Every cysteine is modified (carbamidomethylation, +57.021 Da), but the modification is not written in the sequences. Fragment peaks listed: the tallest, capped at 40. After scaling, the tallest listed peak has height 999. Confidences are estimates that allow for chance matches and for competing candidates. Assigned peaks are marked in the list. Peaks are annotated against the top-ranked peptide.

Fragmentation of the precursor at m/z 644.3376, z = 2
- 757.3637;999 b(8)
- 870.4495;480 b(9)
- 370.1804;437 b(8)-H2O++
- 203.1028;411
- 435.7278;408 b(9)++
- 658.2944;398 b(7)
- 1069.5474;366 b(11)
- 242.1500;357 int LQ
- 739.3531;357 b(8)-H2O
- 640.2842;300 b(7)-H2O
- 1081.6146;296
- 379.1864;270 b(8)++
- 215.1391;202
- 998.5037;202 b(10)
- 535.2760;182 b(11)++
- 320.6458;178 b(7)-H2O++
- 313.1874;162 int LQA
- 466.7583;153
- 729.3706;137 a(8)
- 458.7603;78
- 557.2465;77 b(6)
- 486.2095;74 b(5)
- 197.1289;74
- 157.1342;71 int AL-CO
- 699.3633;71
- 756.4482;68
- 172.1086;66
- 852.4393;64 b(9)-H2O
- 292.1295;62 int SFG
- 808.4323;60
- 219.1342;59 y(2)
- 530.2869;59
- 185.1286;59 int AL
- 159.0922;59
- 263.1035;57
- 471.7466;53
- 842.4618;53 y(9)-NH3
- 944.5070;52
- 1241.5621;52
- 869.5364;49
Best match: HSFGGATVLQALS [confident, 99%]
Modifications: none
Molecular formula: C57H90N16O18
Precursor error: -1.0 ppm
Source protein: Platelet-activating factor acetylhydrolase (Pla2g7, Q60963)
Residues: 271-283
Neutral mass: 1286.661 Da
Order not fixed by the main ion series: H1-G5, L12-S13

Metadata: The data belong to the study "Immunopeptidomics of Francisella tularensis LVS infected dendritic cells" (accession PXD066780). The samples were not digested with a protease. MS used: Q Exactive.